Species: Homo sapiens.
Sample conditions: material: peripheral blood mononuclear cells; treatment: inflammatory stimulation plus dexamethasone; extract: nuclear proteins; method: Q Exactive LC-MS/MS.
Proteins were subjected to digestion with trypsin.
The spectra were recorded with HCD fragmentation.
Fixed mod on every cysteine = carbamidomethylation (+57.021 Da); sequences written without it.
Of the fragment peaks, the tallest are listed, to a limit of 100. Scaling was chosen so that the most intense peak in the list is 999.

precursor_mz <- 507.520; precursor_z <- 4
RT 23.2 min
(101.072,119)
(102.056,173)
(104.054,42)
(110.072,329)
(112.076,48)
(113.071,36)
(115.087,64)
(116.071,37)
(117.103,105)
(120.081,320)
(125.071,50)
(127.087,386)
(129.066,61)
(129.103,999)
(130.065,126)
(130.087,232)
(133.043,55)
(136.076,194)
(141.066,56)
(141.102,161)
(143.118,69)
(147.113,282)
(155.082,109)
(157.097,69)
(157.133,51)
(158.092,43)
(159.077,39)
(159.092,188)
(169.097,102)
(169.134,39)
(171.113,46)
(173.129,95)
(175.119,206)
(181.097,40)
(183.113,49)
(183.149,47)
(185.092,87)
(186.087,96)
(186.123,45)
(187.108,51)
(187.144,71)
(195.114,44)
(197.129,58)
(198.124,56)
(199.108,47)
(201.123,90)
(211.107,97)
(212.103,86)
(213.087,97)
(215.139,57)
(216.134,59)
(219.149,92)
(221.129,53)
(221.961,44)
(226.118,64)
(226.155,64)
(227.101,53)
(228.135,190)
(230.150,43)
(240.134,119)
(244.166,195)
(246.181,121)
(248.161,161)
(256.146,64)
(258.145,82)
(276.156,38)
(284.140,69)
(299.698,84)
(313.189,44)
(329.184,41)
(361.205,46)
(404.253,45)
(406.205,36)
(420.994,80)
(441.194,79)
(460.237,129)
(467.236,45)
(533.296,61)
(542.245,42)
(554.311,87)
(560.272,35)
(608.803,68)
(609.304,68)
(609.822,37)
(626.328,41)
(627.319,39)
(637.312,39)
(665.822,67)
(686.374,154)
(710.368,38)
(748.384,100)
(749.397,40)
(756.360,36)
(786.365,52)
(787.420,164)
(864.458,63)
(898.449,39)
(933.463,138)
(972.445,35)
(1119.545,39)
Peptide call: APSKLTVGGPWGQSQEKEK - 0.99
PTMs: none; Monoisotopic mass: 2026.0484 Da; Matched intensity: 36%; Source protein: FYN-binding protein 1 (FYB1, O15117); Position in protein: 316-334; Species: Homo sapiens; Precursor neutral mass: 2026.051 Da; Stretches of unproven order: A1-P2, S3-V7, G12-Q13, S14-Q15
Peak assignments:
m/z 101.07: Q immonium
m/z 102.06: E immonium
m/z 129.10: y1-H2O
m/z 130.09: y1-NH3
m/z 141.10: a2
m/z 147.11: y1
m/z 159.09: W immonium
m/z 169.10: b2
m/z 212.10: internal GGP
m/z 228.14: a3
m/z 258.15: y2-H2O
m/z 276.16: y2
m/z 313.19: internal PSK
m/z 404.25: y3
m/z 406.21: y10³⁺
m/z 467.24: y8²⁺
m/z 533.30: y4
m/z 560.27: y9²⁺
m/z 608.80: y10²⁺
m/z 609.30: y10²⁺ iso1
m/z 637.31: y11²⁺
m/z 665.82: y12²⁺
m/z 748.38: y6
m/z 933.46: y8
m/z 1119.55: y9